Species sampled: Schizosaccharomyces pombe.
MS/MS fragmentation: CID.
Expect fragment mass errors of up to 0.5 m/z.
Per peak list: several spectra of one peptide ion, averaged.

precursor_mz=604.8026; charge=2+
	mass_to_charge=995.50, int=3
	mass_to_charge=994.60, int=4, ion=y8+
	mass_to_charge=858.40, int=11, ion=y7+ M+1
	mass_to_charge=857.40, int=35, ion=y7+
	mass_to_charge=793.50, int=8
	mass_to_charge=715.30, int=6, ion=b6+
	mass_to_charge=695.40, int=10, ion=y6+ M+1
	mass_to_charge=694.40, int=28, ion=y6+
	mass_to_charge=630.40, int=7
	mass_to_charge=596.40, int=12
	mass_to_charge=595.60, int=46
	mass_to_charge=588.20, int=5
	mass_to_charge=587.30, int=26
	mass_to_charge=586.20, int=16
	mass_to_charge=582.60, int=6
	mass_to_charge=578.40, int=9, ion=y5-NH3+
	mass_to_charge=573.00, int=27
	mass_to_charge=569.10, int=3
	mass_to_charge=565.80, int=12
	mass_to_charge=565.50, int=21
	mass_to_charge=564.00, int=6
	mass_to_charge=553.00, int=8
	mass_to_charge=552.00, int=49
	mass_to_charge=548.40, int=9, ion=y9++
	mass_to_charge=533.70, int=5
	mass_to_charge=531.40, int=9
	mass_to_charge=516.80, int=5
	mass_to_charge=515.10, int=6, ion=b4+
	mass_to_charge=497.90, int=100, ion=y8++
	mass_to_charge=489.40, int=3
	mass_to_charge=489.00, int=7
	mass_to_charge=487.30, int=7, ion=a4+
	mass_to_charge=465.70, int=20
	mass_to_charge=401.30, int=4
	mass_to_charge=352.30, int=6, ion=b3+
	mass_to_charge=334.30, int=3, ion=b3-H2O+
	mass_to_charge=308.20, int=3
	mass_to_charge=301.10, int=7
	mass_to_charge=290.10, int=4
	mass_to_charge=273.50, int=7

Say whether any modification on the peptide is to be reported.
Yes. Present: oxidation on M8.

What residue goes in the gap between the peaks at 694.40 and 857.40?
Gap of 163.00 observed, consistent with residue mass 163.06 for tyrosine (Y).

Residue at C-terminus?
Lysine (K).

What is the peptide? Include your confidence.
LTHYVTEM(+15.99)AK
Estimated confidence: near certain

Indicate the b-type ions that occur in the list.
b3, b4 and b6.

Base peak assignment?
mz=497.90; ion=y8++; description=the last 8 residues (HYVTEMAK), charge 2+

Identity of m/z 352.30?
Peak at m/z 352.30, assigned b3+: the first 3 residues (LTH), charge 1+.

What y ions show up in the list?
y6, y7, y8 and y9.